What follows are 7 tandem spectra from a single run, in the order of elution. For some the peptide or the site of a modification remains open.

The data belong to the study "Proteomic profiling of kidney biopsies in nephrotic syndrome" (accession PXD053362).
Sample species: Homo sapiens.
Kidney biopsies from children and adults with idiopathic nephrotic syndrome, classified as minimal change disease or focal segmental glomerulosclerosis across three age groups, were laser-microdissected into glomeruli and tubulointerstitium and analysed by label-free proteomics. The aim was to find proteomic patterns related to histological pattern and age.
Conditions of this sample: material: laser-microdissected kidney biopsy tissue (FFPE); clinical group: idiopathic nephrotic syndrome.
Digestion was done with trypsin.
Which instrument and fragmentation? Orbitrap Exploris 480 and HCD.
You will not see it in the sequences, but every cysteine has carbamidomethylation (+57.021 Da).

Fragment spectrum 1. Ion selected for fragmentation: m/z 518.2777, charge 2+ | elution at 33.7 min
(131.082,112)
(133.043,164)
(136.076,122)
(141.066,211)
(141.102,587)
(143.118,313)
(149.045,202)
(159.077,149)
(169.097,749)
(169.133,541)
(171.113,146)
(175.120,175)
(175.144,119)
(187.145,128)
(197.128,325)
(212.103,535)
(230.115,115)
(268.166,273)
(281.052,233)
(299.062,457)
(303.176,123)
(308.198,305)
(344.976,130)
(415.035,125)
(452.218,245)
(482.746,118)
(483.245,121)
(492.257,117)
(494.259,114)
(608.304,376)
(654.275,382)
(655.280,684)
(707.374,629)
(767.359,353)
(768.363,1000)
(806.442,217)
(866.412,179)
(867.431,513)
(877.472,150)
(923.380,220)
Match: GTAVVNGEFK(me)
How sure: very likely
Formula: C46H74N12O15 | Theoretical neutral mass: 1034.5397 Da | Error: +1.1 ppm | Explained intensity: 27% | Source protein: Thioredoxin-dependent peroxide reductase, mitochondrial (PRDX3, P30048) | Protein positions: 74-83 | Order taken from the database: G1-T2, G7-E8, F9-K10
Peak annotations: y2 +FK(me) 308.20 | y4 +GE 494.26 | y5 +N 608.30 | y6 +V 707.37 | y7 +V 806.44 | y8 +A 877.47 | b2 +GT 159.08 | b3 +A 230.12 | y1-H2O 143.12 | b2-H2O 141.07 | b3-H2O 212.10 | a2 131.08

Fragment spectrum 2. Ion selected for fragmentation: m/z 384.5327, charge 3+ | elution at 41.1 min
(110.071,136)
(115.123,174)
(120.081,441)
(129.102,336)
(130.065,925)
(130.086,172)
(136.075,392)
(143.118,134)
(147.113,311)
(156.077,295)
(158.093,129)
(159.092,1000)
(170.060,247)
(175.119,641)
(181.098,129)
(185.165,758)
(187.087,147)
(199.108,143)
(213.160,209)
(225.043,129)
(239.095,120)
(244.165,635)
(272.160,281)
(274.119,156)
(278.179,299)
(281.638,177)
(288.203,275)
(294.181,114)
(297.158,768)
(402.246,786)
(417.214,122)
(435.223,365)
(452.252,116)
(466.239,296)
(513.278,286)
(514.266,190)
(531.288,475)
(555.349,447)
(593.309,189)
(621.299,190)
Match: K(me)EYWENLR
How sure: toss-up
Lower-ranked matches: KE(me)YWENLR, toss-up
Source protein: Betaine--homocysteine S-methyltransferase 1 (BHMT, Q93088) | Protein positions: 349-356
Peak annotations for the first candidate: y1 +R 175.12 | y2 +L 288.20 | y3 +N 402.25 | y4 +E 531.29 | b2 +K(me)E 272.16 | b3 +Y 435.22 | b4 +W 621.30 | y1-NH3 158.09 | y4-H2O 513.28 | y4-NH3 514.27 | b3-H2O 417.21 | a1 115.12 | a2 244.17 | a4 593.31 | imm(Y) 136.08 | imm(W) 159.09

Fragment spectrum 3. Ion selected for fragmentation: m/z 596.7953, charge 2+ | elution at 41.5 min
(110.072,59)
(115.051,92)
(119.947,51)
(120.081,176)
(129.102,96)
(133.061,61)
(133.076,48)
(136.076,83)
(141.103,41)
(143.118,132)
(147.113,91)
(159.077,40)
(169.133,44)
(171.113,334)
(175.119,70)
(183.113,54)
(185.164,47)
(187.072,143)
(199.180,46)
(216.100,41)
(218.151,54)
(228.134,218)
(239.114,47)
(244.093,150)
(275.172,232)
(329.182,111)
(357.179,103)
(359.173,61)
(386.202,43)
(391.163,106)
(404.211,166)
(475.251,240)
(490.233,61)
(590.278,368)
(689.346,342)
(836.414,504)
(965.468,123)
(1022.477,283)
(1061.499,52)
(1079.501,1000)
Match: IGGEFVDAEGAK
How sure: near certain
Formula: C52H81N13O19 | Theoretical neutral mass: 1191.5772 Da | Error: -0.9 ppm | Explained intensity: 84% | Source protein: Cytosolic 10-formyltetrahydrofolate dehydrogenase (ALDH1L1, O75891) | Protein positions: 426-437 | Termini: one end was not made by the enzyme | Order taken from the database: none
Peak annotations: y1 +K 147.11 | y2 +A 218.15 | y3 +G 275.17 | y4 +E 404.21 | y5 +A 475.25 | y6 +D 590.28 | y7 +V 689.35 | y8 +F 836.41 | y10 +GE 1022.48 | y11 +G 1079.50 | b2 +IG 171.11 | b3 +G 228.13 | b4 +E 357.18 | y1-H2O 129.10 | y4-H2O 386.20 | y11-H2O 1061.50 | a2 143.12 | a4 329.18 | int GG 115.05 | int GE-CO 159.08 | int GE 187.07 | int GGE 244.09 | int GGEF 391.16 | imm(F) 120.08

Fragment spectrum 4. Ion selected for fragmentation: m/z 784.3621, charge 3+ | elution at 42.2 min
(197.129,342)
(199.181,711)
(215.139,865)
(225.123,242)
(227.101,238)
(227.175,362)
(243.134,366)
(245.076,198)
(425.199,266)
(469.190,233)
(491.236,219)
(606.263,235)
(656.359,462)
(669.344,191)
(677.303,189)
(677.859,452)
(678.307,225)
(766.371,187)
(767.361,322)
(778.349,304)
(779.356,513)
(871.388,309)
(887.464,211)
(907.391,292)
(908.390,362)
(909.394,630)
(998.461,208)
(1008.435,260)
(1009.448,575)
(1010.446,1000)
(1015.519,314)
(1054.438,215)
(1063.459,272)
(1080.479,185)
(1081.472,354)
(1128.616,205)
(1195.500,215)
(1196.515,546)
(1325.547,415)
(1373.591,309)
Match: LLEGEDAHLSSQQ(deam)ASGQSYSSR
How sure: long shot
Lower-ranked matches: LLEGEDAHLSSQ(deam)QASGQSYSSR, long shot
Peak annotations for the first candidate: y8 871.39 | y13 1373.59 | b2 +LL 227.18 | y10-NH3 1054.44 | y13-H2O^2 678.31 | b21-NH3^2 1080.48 | a2 199.18 | p-H2O^3 778.35

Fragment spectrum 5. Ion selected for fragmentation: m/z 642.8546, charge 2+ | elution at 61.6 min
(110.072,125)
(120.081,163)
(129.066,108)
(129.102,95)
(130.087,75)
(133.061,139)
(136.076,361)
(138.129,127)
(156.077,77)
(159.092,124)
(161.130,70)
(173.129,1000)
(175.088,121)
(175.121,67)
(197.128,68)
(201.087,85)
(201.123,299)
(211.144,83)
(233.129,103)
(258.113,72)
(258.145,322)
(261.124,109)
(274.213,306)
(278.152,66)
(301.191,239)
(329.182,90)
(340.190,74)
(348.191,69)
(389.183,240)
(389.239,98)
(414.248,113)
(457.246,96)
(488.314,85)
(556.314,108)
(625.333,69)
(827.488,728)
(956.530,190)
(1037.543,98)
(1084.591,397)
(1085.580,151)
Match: no peptide assigned

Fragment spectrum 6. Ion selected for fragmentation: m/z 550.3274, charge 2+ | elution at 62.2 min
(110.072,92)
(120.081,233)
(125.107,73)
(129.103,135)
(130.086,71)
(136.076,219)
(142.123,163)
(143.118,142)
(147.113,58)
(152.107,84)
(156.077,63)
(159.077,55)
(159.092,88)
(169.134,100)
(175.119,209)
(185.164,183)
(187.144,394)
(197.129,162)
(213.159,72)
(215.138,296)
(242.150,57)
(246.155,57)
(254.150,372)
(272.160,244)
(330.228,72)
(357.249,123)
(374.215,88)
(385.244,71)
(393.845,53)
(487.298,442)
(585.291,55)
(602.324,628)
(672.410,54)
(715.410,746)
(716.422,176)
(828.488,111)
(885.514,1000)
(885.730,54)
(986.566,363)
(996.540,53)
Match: LTGLLDLQAR
How sure: near certain
Formula: C48H86N14O15 | Theoretical neutral mass: 1098.6397 Da | Error: +0.5 ppm | Explained intensity: 70% | Source protein: 4-aminobutyrate aminotransferase, mitochondrial (ABAT, P80404) | Protein positions: 416-425 | Termini: one end was not made by the enzyme | Order taken from the database: none
Peak annotations: y1 +R 175.12 | y2 +A 246.16 | y3 +Q 374.22 | y4 +L 487.30 | y5 +D 602.32 | y6 +L 715.41 | y7 +L 828.49 | y8 +G 885.51 | y9 +T 986.57 | b2 +LT 215.14 | b3 +G 272.16 | b4 +L 385.24 | b2-H2O 197.13 | b3-H2O 254.15 | a2 187.14 | a4 357.25 | int TG 159.08 | int LQ 242.15

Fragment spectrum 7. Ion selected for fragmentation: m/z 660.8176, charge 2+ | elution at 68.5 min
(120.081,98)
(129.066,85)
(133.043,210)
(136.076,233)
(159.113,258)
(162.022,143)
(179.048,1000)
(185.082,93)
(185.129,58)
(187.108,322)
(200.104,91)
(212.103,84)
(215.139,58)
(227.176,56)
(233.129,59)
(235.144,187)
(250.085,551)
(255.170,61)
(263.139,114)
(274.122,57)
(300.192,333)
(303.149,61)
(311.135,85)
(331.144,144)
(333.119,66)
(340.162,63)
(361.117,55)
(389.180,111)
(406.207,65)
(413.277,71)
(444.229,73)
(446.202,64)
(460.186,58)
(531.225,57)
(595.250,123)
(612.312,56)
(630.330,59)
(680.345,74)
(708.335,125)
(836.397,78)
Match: SVLLCGIEAQAC
How sure: near certain
Formula: C54H93N15O19S2 | Theoretical neutral mass: 1319.6214 Da | Error: -0.5 ppm | Explained intensity: 60% | Source protein: Isochorismatase domain-containing protein 2 (ISOC2, Q96AB3) | Protein positions: 103-114 | Termini: one end was not made by the enzyme | Order taken from the database: S1-V2, C5-G6, I7-Q10
Peak annotations: y1 +C 179.05 | y2 +A 250.09 | b2 +SV 187.11 | b3 +L 300.19 | b4 +L 413.28 | b6 +CG 630.33 | y3-NH3 361.12 | b6-H2O 612.31 | a2 159.11 | int AQ 200.10 | int LL 227.18 | int LC 274.12 | int LCG 331.14 | int LLCG 444.23 | int CGIE 460.19 | imm(C(cam)) 133.04